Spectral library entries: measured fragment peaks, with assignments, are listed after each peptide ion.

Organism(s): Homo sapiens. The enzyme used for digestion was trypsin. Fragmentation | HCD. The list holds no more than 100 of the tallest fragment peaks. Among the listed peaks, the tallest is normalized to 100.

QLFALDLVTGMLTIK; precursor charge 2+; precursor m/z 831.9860
110.072 ... 5
111.199 ... 3
113.219 ... 3
120.082 ... 70 (immonium F)
129.067 ... 9
129.104 ... 19 (y1-H2O+)
130.088 ... 9 (y1-NH3+)
130.858 ... 3
133.087 ... 36
134.994 ... 3
136.077 ... 9
146.011 ... 3
147.115 ... 25 (y1+)
155.082 ... 3
169.136 ... 4
171.116 ... 6
175.121 ... 19
177.114 ... 21
183.151 ... 8
185.131 ... 5 (int. AL)
187.146 ... 5 (int. LT-CO)
188.659 ... 4
196.147 ... 23
197.130 ... 49 (int. LT-H2O)
199.183 ... 12
201.128 ... 5
212.106 ... 6
214.157 ... 100 (a2+)
215.142 ... 6 (int. LT)
219.116 ... 5 (int. FA)
224.142 ... 28 (b2-H2O+)
225.125 ... 9 (b2-NH3+)
228.137 ... 7
229.121 ... 7 (int. LD)
240.139 ... 4
242.152 ... 72 (b2+)
260.201 ... 19 (y2+)
261.165 ... 5 (int. LF)
284.013 ... 9
300.160 ... 9 (int. ALD)
312.194 ... 6
313.029 ... 30
327.203 ... 5
332.202 ... 6 (int. LFA)
342.206 ... 7 (int. LDL)
344.201 ... 8
361.249 ... 30 (y3+)
371.213 ... 22 (b3-H2O+)
372.194 ... 92 (b3-NH3+)
382.729 ... 5
389.224 ... 52 (b3+)
426.237 ... 7
432.760 ... 7
442.252 ... 11 (b4-H2O+)
443.233 ... 64 (b4-NH3+)
447.230 ... 8 (int. FALD)
454.979 ... 22
460.261 ... 20 (b4+)
464.971 ... 8
465.958 ... 9
474.336 ... 19 (y4+)
496.999 ... 24
521.318 ... 8
522.306 ... 5
524.322 ... 8
539.325 ... 8
556.330 ... 9
560.317 ... 5
593.335 ... 7
622.363 ... 8
662.397 ... 28 (y6+)
669.363 ... 6
670.368 ... 19 (b6-H2O+)
671.355 ... 30 (b6-NH3+)
679.349 ... 6
688.938 ... 8
757.361 ... 8
763.443 ... 74 (y7+)
766.437 ... 9
767.452 ... 7
814.467 ... 7
815.456 ... 7
822.983 ... 43 (prec-H2O++)
823.482 ... 56 (prec-NH3++)
862.514 ... 44 (y8+)
863.509 ... 48 (y8+ 13C)
950.408 ... 7
975.603 ... 46 (y9+)
978.092 ... 8
1090.624 ... 90 (y10+)
1100.621 ... 7
1116.645 ... 24
1117.630 ... 9
1203.699 ... 45 (y11+)
1204.731 ... 38
1274.746 ... 35 (y12+)
1275.769 ... 32
1421.819 ... 50 (y13+)
1422.853 ... 37
1642.922 ... 7
Match probability: 0.99

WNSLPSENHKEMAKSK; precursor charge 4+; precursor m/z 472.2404
110.073 ... 4 (immonium H)
129.104 ... 37 (y1-H2O+)
130.067 ... 13
130.088 ... 6 (y1-NH3+)
132.082 ... 15
147.114 ... 10 (y1+)
157.099 ... 2 (int. PS-CO)
159.094 ... 58 (immonium W)
170.062 ... 33
173.131 ... 25 (int. SL-CO)
174.089 ... 5 (int. NS-CO)
177.067 ... 4
184.074 ... 2 (int. NS-H2O)
185.094 ... 2 (int. PS)
185.167 ... 13
185.581 ... 14
187.089 ... 8
194.094 ... 2
201.126 ... 4 (int. SL)
202.084 ... 5 (int. NS)
213.161 ... 5
214.100 ... 10
216.137 ... 5 (y2-H2O+)
228.618 ... 10
234.148 ... 17 (y2+)
239.082 ... 2
275.212 ... 3
284.106 ... 19 (b2-NH3+)
297.158 ... 5 (int. NSL-H2O)
301.132 ... 6 (b2+)
315.171 ... 7 (int. NSL)
324.101 ... 4
326.117 ... 4
336.101 ... 6
347.172 ... 4
353.129 ... 18
354.113 ... 5
358.194 ... 4 (y9+++)
362.244 ... 5 (y3+)
370.155 ... 5 (b3-H2O+)
371.139 ... 13 (b3-NH3+)
374.281 ... 2
388.166 ... 6 (b3+)
411.237 ... 2 (y7++)
422.219 ... 6
428.182 ... 4 (int. PSEN)
433.282 ... 6 (y4+)
434.230 ... 7
439.202 ... 6
456.230 ... 10
456.901 ... 13
459.226 ... 6
459.479 ... 2
462.571 ... 50 (y12+++)
463.480 ... 4
463.730 ... 11
463.982 ... 5
466.217 ... 2
467.985 ... 5 (prec-NH3++++)
468.240 ... 10 (prec-NH3++++ 13C)
479.765 ... 6 (y8++)
483.333 ... 2
484.221 ... 9 (b4-NH3+)
536.791 ... 8 (y9++)
564.318 ... 5 (y5+)
565.243 ... 4 (int. PSENH)
571.775 ... 2
576.779 ... 6
577.288 ... 6
580.776 ... 2
587.334 ... 12
592.304 ... 7 (y10-H2O++)
601.308 ... 8 (y10++)
602.304 ... 6
603.326 ... 5
620.299 ... 6
629.306 ... 9
635.820 ... 7 (y11-H2O++)
636.316 ... 12 (y11-NH3++)
640.811 ... 2
641.319 ... 5
644.828 ... 34 (y11++)
649.822 ... 9
659.871 ... 2
675.350 ... 7 (y6-H2O+)
676.338 ... 6 (y6-NH3+)
684.348 ... 20 (y12-H2O++)
684.847 ... 22 (y12-NH3++)
693.355 ... 100
749.896 ... 4 (y13++)
770.399 ... 4
793.911 ... 2
821.461 ... 8 (y7+)
822.475 ... 2
899.459 ... 4
927.415 ... 2
953.434 ... 2
1024.467 ... 5
1055.505 ... 2
1152.561 ... 2
Match probability: 0.99

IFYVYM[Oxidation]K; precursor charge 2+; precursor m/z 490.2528
120.081 ... 24 (immonium F)
129.102 ... 2 (y1-H2O+)
136.076 ... 4 (immonium Y)
149.948 ... 2
159.077 ... 3
160.076 ... 2
173.129 ... 5
199.181 ... 40
201.124 ... 12
227.176 ... 26
230.084 ... 3
233.165 ... 74 (a2+)
239.739 ... 3
241.191 ... 4
244.165 ... 5
261.160 ... 31 (b2+)
293.615 ... 3
294.150 ... 4 (y2+)
322.626 ... 3
370.046 ... 3
393.212 ... 6 (y3-CH4SO+)
402.360 ... 5
457.213 ... 19 (y3+)
460.143 ... 3
477.245 ... 4
556.281 ... 16 (y4+)
573.252 ... 4
606.326 ... 16
609.322 ... 6
633.851 ... 5
641.902 ... 5
655.348 ... 29 (y5-CH4SO+)
719.344 ... 90 (y5+)
753.394 ... 100
802.408 ... 6
866.402 ... 27
867.430 ... 4
Match probability: 0.99

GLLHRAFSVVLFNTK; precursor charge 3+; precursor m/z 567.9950
110.071 ... 10 (immonium H)
110.933 ... 2
110.940 ... 4
111.879 ... 3
120.080 ... 51 (immonium F)
120.087 ... 3
129.101 ... 20 (y1-H2O+)
130.086 ... 8 (y1-NH3+)
135.262 ... 4
136.075 ... 4
143.117 ... 100 (a2+)
144.808 ... 3
147.112 ... 23 (y1+)
159.112 ... 5
171.112 ... 34 (b2+)
171.148 ... 5 (int. VV-CO)
185.164 ... 11 (int. VL-CO)
194.725 ... 4
199.107 ... 4
199.142 ... 5 (int. VV)
201.124 ... 4
209.693 ... 5
213.159 ... 6 (int. VL)
216.097 ... 5 (int. NT)
230.149 ... 12 (y2-H2O+)
233.163 ... 8
239.176 ... 5
245.165 ... 4
248.160 ... 38 (y2+)
251.148 ... 6 (int. LH)
262.117 ... 9 (int. FN)
274.186 ... 8
286.175 ... 6 (int. SVV)
289.180 ... 8 (b5++)
294.166 ... 8 (int. HR)
299.183 ... 8
310.702 ... 10
324.700 ... 13 (b6++)
344.191 ... 8 (y3-H2O+)
345.176 ... 10 (y3-NH3+)
347.692 ... 6
356.697 ... 12
362.201 ... 38 (y3+)
364.599 ... 5
375.206 ... 5
384.235 ... 21
384.738 ... 21
392.233 ... 11
397.225 ... 7
398.233 ... 22 (b7++)
399.225 ... 8
406.232 ... 8
423.558 ... 5
432.744 ... 48 (b8-H2O++)
441.749 ... 42 (b8++)
443.762 ... 6
455.763 ... 13
477.288 ... 22
477.784 ... 10
482.279 ... 11 (b9-H2O++)
482.778 ... 21
484.276 ... 8
491.280 ... 29 (b9++)
509.270 ... 80 (y4+)
512.299 ... 8
518.259 ... 8
526.821 ... 7
540.815 ... 35 (b10++)
581.295 ... 8
597.357 ... 24 (b11++)
604.335 ... 7 (y5-H2O+)
622.353 ... 98 (y5+)
631.335 ... 22
641.363 ... 11 (y11++)
661.386 ... 10
670.381 ... 11
698.373 ... 8
709.895 ... 54 (y12++)
711.409 ... 7
721.419 ... 76 (y6+)
766.439 ... 35 (y13++)
766.942 ... 42 (y13++ 13C)
864.476 ... 37 (b8-H2O+)
910.512 ... 23
953.556 ... 11
981.562 ... 28 (b9+)
1023.609 ... 11
1170.655 ... 7
Match probability: 0.99